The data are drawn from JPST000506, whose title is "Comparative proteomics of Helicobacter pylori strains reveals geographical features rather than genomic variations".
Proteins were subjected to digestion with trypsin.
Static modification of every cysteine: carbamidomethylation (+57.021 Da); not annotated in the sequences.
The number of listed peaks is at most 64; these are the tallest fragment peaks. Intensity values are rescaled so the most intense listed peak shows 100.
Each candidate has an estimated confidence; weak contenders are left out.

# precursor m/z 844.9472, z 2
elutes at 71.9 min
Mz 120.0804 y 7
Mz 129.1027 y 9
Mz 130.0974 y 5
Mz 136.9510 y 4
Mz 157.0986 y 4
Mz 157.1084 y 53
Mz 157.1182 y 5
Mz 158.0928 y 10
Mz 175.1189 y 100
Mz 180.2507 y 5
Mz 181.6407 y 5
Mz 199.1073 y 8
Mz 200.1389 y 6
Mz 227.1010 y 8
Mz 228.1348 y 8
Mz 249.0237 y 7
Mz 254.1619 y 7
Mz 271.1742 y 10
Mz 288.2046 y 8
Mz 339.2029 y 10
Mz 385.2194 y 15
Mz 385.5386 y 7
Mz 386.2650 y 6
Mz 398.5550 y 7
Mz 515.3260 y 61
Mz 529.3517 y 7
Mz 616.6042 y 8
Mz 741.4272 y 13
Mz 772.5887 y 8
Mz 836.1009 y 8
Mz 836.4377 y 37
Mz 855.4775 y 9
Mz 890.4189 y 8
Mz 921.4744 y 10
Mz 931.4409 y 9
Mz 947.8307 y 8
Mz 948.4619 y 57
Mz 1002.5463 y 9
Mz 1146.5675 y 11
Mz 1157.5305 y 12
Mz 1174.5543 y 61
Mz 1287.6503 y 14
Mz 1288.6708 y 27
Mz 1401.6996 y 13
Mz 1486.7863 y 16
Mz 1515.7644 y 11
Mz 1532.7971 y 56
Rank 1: RPFATNFNPEINLR (confidence 99%)
PTMs: none | Monoisotopic mass: 1687.8794 Da | Precursor error: +0.2 ppm | Measured neutral mass: 1687.880 Da | Order not shown by the fragments: A4-N6, P9-E10
Marked peaks: imm. F (120.08), y(1)-H2O (157.11), y(1)-NH3 (158.09), y(1) (175.12), internal-PE-CO (199.11), internal-IN-CO (200.14), internal-PE (227.10), internal-IN (228.13), b(2) (254.16), y(2)-NH3 (271.17), y(2) (288.20), y(3)-NH3 (385.22), y(4) (515.33), y(6) (741.43), p-NH3^2+ (836.44), y(7) (855.48), b(8)-NH3 (931.44), b(8) (948.46), y(8) (1002.55), a(10) (1146.57), b(10)-NH3 (1157.53), b(10) (1174.55), b(11) (1287.65), y(11) (1288.67), b(12) (1401.70), y(13)-NH3 (1515.76), y(13) (1532.80)